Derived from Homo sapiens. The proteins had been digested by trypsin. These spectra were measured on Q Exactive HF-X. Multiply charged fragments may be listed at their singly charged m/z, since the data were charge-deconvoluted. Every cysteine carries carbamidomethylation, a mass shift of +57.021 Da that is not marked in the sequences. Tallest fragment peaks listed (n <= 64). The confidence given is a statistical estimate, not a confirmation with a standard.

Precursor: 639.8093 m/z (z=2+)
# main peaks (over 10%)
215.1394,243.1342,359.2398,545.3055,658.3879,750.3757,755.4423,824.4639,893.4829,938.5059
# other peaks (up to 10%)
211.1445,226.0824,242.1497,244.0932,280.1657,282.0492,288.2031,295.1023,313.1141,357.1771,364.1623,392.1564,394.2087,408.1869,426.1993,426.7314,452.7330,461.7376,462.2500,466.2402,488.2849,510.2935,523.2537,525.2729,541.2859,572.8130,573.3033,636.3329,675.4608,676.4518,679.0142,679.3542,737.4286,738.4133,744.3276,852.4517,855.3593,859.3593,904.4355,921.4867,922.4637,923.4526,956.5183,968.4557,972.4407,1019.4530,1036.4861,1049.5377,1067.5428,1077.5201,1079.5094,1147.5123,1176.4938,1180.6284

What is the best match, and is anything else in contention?
LENS[Phospho]PLGEALR
Probability: 99%

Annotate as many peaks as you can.
211.14  int PL
215.14  a2
226.08  int EN-H2O
243.13  b2
244.09  int EN
282.05  int NS[Phospho]
288.20  y2
357.18  b3
359.24  y3
426.20  b4-H3PO4
488.28  y4
523.25  b5-H3PO4
545.31  y5
636.33  b6-H3PO4
658.39  y6
737.43  y7-H2O
738.41  y7-NH3
755.44  y7
824.46  y8-H3PO4
904.44  y8-H2O
938.51  y9-H3PO4
1019.45  y9-NH3
1036.49  y9
1067.54  y10-H3PO4
1147.51  y10-H2O